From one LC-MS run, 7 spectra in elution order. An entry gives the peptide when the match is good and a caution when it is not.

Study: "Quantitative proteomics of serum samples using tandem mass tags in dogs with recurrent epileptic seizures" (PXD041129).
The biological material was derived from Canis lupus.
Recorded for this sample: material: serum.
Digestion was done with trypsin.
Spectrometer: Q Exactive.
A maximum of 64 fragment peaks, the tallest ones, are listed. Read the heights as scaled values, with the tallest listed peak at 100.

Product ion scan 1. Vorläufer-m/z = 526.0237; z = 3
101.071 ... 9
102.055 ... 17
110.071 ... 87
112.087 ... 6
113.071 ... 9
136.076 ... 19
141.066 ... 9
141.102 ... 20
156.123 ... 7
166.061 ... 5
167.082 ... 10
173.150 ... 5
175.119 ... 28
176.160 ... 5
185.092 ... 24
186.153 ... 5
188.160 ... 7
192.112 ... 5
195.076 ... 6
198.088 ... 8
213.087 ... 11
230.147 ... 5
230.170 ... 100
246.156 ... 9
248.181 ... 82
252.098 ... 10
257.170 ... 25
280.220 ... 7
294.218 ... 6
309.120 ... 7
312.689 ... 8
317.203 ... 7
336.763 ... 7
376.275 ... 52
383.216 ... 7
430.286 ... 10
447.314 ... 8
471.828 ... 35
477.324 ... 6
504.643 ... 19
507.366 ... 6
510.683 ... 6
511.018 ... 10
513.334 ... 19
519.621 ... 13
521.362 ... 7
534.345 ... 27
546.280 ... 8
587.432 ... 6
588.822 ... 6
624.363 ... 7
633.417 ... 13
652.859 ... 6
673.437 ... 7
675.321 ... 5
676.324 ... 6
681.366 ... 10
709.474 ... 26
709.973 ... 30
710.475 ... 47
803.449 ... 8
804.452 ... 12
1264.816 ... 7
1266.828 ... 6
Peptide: (+229.16)-K(+229.16)ISRSVAK(+229.16)
Reliability: tentative
Fragment annotation: 230.170 [whole tag], 376.275 [y1], 633.417 [y4], 430.286 [y2-NH3], 447.314 [y2], 112.087 [immonium R-NH3], 294.218 [b1++], 587.432 [b1]

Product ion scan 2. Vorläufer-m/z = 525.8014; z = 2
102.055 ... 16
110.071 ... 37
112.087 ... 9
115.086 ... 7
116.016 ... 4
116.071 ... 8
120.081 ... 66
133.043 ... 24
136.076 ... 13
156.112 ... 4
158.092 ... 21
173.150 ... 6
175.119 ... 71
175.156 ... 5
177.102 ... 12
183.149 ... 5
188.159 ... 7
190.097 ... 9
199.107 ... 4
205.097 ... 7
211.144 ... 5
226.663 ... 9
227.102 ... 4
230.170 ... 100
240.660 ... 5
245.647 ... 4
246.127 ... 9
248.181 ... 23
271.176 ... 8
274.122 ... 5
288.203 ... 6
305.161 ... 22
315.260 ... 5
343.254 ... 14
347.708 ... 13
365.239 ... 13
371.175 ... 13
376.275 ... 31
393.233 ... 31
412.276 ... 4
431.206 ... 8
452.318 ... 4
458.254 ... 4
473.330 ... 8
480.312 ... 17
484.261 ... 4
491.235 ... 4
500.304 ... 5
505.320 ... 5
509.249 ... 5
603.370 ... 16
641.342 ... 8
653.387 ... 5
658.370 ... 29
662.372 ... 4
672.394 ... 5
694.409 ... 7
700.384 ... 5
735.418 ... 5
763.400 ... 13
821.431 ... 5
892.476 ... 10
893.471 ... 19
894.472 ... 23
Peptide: (+229.16)-YPALMAR
Reliability: speculative
Fragment annotation: 230.170 [whole tag], 175.119 [y1], 393.233 [b1], 658.370 [y6], 158.092 [y1-NH3], 136.076 [immonium Y], 365.239 [a1], 112.087 [immonium R-NH3], 641.342 [y6-NH3], 245.647 [y4++], 484.261 [PALMA internal]

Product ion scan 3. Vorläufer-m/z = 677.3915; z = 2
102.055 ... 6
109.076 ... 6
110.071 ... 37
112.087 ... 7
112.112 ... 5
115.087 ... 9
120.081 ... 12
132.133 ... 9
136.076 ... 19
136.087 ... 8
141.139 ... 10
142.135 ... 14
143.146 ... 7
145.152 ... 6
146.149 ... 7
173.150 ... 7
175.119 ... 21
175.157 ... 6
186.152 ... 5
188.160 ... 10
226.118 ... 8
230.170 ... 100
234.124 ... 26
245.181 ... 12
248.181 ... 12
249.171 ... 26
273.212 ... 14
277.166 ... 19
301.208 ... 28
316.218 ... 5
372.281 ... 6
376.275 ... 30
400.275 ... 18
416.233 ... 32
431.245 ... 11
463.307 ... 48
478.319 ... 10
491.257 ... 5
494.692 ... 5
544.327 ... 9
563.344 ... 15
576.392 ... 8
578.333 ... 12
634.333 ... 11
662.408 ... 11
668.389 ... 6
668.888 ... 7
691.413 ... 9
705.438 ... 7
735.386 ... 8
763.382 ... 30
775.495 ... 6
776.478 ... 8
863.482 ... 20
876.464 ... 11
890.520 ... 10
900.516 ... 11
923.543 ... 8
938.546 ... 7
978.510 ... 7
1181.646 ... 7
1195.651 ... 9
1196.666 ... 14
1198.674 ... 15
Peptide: unknown

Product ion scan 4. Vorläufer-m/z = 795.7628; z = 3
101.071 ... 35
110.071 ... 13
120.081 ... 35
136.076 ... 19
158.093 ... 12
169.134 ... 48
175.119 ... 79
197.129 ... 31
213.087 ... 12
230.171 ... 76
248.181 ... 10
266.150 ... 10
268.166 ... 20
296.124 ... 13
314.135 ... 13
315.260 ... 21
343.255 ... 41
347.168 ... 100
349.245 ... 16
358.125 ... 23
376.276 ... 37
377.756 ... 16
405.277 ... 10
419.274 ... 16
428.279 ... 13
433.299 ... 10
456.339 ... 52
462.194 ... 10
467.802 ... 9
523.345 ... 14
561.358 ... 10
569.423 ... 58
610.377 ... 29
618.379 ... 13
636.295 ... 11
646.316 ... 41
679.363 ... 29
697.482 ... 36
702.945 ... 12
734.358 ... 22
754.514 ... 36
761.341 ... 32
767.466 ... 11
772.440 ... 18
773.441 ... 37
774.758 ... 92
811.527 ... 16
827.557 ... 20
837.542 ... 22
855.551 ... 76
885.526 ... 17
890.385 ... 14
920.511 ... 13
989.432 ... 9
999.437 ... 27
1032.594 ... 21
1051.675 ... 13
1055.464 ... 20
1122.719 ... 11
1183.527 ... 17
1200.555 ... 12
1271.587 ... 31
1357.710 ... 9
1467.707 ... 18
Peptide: no reliable match

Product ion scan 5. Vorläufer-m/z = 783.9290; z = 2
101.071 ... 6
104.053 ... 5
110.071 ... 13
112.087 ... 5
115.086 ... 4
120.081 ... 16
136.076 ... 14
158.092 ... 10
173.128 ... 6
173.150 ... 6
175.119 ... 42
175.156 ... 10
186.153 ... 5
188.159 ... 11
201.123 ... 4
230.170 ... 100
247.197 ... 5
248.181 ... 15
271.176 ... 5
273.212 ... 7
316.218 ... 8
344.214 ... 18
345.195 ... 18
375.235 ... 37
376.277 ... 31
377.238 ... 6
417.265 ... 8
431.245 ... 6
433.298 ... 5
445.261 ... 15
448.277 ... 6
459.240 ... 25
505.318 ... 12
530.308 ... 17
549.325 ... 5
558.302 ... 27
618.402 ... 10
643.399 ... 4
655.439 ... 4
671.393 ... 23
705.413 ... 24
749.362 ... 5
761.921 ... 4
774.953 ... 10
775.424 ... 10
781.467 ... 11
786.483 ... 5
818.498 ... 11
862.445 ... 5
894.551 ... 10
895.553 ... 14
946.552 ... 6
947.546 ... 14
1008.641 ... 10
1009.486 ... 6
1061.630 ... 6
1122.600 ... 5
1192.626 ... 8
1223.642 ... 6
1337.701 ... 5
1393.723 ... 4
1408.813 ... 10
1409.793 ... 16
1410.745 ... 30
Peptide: (+229.16)-NTLYLPM(+15.99)NSLR
Reliability: tentative
Fragment annotation: 230.170 [whole tag], 175.119 [y1], 375.235 [y3], 344.214 [b1], 445.261 [b2], 136.076 [immonium Y], 158.092 [y1-NH3], 775.424 [p-NH3++], 316.218 [a1], 1192.626 [b8], 417.265 [a2], 1223.642 [y10], 112.087 [immonium R-NH3], 271.176 [y2-NH3], 1122.600 [y9], 104.053 [immonium M]

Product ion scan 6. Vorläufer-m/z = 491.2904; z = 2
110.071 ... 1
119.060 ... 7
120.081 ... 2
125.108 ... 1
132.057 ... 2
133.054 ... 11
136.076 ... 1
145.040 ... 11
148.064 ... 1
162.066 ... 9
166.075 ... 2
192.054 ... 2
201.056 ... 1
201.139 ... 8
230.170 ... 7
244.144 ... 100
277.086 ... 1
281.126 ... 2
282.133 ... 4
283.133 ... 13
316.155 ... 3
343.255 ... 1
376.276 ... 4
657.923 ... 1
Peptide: no peptide assigned

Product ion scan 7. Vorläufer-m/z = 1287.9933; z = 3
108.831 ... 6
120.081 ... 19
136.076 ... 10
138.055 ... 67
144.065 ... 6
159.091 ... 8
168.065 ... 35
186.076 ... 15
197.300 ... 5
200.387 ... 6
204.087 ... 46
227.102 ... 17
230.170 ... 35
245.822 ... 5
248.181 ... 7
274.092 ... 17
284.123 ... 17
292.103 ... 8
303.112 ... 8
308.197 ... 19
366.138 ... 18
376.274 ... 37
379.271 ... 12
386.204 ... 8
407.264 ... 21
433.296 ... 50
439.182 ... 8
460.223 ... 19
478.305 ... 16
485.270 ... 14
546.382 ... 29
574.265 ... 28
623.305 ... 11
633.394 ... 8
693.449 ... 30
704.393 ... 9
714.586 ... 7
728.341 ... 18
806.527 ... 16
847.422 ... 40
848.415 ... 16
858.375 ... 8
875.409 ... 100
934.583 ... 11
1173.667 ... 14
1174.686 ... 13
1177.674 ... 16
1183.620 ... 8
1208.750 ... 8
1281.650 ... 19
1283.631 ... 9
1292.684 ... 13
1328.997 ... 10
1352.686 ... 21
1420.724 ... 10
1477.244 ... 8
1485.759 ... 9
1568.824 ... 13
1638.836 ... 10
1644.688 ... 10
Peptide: unknown